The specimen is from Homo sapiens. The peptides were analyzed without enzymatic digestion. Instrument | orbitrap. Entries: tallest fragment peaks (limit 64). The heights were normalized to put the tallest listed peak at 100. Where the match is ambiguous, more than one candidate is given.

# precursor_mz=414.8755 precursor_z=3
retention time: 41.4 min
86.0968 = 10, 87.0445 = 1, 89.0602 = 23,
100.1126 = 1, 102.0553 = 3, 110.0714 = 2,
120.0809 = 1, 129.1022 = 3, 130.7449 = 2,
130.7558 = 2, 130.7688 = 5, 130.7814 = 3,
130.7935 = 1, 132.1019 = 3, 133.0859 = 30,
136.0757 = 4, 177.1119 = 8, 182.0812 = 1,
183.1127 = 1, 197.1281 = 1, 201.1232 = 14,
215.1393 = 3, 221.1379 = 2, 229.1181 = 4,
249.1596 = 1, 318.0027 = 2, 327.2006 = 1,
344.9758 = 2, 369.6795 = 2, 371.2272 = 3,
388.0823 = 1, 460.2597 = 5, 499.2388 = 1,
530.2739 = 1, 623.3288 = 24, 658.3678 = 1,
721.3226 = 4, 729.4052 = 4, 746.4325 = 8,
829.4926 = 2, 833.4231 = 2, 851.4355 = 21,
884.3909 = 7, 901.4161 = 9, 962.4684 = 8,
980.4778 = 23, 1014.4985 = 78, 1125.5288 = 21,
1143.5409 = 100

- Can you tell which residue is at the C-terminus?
  Tyrosine, Y.

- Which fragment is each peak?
  182.0812 = y1 +Y | 623.3288 = y4 +RRE | 369.6795 = y5++ +D | 901.4161 = y6 +Y | 1014.4985 = y7 +I | 1143.5409 = y8 +E | 229.1181 = b2 +VE | 721.3226 = y5-NH3 | 884.3909 = y6-NH3 | 499.2388 = y7-NH3++ | 1125.5288 = y8-H2O | 201.1232 = a2 | 86.0968 = immonium L/I | 102.0553 = immonium E | 136.0757 = immonium Y

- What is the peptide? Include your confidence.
  VEIYDRREY
ID confidence: 0.99

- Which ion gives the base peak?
  Identity of m/z 1143.5409: y8 - the last 8 residues (EIYDRREY), charge 1+.

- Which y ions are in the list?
  y1, y4, y5, y6, y7 and y8.

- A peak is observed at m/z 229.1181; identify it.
  Assignment for m/z 229.1181: b2, i.e. the first 2 residues (VE), charge 1+.

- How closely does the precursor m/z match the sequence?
  With a calculated m/z of 414.8753, the error comes to +0.5 ppm.